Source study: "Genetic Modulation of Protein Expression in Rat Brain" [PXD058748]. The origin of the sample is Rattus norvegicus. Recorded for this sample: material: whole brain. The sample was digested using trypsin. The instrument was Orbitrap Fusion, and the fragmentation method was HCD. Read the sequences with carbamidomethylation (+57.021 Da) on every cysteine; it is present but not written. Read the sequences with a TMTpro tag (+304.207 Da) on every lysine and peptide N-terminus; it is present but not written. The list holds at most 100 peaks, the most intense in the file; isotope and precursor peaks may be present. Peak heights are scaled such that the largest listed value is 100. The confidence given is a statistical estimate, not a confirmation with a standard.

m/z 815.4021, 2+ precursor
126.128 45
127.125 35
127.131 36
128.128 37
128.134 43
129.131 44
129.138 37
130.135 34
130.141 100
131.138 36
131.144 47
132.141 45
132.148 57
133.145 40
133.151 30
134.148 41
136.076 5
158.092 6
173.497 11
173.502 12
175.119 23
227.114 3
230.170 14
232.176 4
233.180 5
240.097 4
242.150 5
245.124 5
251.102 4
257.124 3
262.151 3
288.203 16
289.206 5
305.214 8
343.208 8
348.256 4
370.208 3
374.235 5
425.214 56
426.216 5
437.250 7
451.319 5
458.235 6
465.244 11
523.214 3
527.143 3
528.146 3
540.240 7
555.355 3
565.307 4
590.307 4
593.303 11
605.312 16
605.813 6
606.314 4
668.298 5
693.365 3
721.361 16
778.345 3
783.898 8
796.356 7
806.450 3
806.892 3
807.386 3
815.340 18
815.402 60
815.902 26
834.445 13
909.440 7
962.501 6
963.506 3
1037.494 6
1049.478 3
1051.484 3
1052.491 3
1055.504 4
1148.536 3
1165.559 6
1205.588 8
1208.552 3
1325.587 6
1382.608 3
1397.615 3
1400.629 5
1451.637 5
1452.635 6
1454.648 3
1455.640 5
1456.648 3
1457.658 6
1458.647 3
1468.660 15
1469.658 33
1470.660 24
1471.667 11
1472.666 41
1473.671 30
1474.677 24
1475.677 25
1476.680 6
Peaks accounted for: 175.119 y1, 262.151 y2, 425.214 y3, 540.240 y4, 668.298 y5, 796.356 y6, 909.440 y7, 1037.494 y8, 1165.559 y9, 465.244 b1, 593.303 b2, 721.361 b3, 834.445 b4, 962.501 b5, 1205.588 b7, 158.092 y1-NH3, 245.124 y2-NH3, 523.214 y4-NH3, 778.345 y6-H2O, 1148.536 y9-NH3, 437.250 a1, 565.307 a2, 693.365 a3, 806.450 a4, 806.892 parent-NH3^2, 815.402 parent^2, 370.208 int. QQL, 136.076 imm(Y), 305.214 cleaved tag, 126.128 tag reporter, 127.125 tag reporter, 127.131 tag reporter, 128.128 tag reporter, 128.134 tag reporter, 129.131 tag reporter, 129.138 tag reporter, 130.135 tag reporter, 130.141 tag reporter, 131.138 tag reporter, 131.144 tag reporter, 132.141 tag reporter, 132.148 tag reporter, 133.145 tag reporter, 133.151 tag reporter, 134.148 tag reporter, 426.216 y3+i, 807.386 parent-NH3^2+i, 815.902 parent^2+i, 963.506 b5+i
First choice: CQQLQQDYSR (0.99)
Chemical formula: C61[13C]7H109N19[15N]2O23S
Matched intensity: 70%
Bond coverage: 9 of 9
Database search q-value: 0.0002
Source protein: CDK5 regulatory subunit-associated protein 3 (Cdk5rap3, Q9JLH7)
Residues: 136-145
Species: Rattus norvegicus
Residues the ladder does not order: none